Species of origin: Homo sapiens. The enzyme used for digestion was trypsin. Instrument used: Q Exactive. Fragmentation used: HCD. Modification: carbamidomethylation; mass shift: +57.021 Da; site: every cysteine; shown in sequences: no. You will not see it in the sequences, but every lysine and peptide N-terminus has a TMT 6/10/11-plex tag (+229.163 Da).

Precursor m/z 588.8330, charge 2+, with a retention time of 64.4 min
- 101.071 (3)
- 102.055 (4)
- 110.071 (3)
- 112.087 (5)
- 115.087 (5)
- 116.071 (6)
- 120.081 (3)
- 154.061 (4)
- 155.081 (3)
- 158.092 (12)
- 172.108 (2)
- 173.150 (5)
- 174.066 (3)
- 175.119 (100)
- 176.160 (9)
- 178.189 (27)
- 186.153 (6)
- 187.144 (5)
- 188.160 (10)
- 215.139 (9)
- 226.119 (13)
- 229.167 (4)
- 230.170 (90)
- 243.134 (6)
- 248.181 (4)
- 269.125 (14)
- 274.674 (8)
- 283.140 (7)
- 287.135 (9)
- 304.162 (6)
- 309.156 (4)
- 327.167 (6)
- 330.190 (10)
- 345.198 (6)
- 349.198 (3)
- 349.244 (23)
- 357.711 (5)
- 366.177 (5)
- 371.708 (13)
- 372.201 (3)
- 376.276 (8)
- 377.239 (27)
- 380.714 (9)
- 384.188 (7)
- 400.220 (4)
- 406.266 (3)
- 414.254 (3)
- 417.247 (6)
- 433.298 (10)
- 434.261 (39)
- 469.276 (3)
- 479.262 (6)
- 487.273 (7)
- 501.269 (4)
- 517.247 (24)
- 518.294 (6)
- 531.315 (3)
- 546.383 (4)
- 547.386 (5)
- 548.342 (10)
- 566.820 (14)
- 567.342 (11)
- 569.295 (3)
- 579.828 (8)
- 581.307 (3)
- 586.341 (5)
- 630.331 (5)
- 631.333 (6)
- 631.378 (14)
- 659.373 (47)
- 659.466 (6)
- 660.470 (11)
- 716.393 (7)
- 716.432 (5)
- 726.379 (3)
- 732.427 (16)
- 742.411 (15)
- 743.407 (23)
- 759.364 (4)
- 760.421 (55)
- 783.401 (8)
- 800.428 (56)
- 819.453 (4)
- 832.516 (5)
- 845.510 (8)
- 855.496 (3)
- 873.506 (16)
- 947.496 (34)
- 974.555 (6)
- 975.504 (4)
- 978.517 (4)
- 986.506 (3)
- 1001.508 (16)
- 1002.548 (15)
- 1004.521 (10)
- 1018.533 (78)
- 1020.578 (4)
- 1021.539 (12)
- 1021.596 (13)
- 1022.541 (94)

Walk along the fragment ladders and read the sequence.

At charge 2+, a precursor m/z of 588.8330 gives a neutral mass of 1175.651 Da.

y ladder, starting at 19.018 for water plus a proton, read from the C-terminus:
y1 175.119: +156.101 = R
y2 304.162: +129.043 = E
y3 417.247: +113.085 = L/I
y4 518.294: +101.047 = T
y6 743.407: +225.113 = possibly P + Q (order not shown)
y7 800.428: +57.021 = G
MH+ minus the last y ion: 376.23 = F with the terminal +229.16

b series, reading in from the N-terminus, initial value a proton (1.007):
b1 377.239: +376.232 = F with the terminal +229.16
b2 434.261: +57.022 = G
b3 531.315: +97.054 = P
b4 659.373: +128.058 = Q
b5 760.421: +101.048 = T
b6 873.506: +113.085 = L/I
b7 1002.548: +129.042 = E
Last b ion to MH+ minus water: 156.10 = R

The spectrum matches FGPQTLER, whose calculated mass is 1175.650 Da. Telling L from I takes more than these masses.

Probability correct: 0.99
Annotation:
mz,ion
101.071,Imm-Q
102.055,Imm-E
112.087,Imm-R-NH3
120.081,Imm-F
158.092,y1-NH3
175.119,y1
230.170,intact tag
283.140,internal GPQ
287.135,y2-NH3
304.162,y2
309.156,internal PQT-H2O
327.167,internal PQT
349.244,a1
377.239,b1
384.188,internal GPQT
400.220,y3-NH3
406.266,a2
417.247,y3
434.261,b2
501.269,y4-NH3
518.294,y4
531.315,b3
569.295,internal PQTLE
579.828,parent-H2O²⁺
631.378,a4
659.373,b4
726.379,y6-NH3
732.427,a5
742.411,b5-H2O
743.407,y6
760.421,b5
783.401,y7-NH3
800.428,y7
845.510,a6
855.496,b6-H2O
873.506,b6
974.555,a7
1002.548,b7
Looks chimeric with: DGDILGK/2 at m/z 588.36, with y1 376.276, y2 433.298, b3 517.247, y3 546.383, b4 630.331, y4 659.466